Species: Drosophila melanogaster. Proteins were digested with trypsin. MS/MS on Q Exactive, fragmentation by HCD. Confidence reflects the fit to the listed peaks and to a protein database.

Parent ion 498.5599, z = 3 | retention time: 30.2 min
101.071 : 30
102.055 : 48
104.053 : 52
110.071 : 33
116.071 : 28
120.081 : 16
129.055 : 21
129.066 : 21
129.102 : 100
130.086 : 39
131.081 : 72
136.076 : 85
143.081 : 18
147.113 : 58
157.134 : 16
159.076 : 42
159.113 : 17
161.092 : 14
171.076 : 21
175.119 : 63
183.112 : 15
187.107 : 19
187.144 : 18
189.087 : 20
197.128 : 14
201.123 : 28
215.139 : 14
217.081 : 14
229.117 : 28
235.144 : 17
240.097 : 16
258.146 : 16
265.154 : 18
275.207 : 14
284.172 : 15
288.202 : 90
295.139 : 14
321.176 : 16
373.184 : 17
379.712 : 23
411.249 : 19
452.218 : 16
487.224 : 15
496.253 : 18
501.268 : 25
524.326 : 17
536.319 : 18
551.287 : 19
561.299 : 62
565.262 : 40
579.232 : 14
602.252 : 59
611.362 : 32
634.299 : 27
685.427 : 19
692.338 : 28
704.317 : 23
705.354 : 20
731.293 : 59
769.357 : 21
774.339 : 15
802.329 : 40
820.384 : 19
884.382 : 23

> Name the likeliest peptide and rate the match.
RTDNDEAMGTDLR
Estimated confidence: firm
Could also be: none close

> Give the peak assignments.
ion	m/z
y1	175.119
y2	288.202
y5	561.299
y6	692.338
b3	373.184
b4	487.224
b5	602.252
b6	731.293
b7	802.329
a7	774.339
E immonium	102.055
M immonium	104.053

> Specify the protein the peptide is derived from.
Hyrax (hyx, Q9VHI1), residues 199 to 211.

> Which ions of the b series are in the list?
b3, b4, b5, b6 and b7.

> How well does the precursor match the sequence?
We calculate m/z 498.5598, so the error is +0.2 ppm.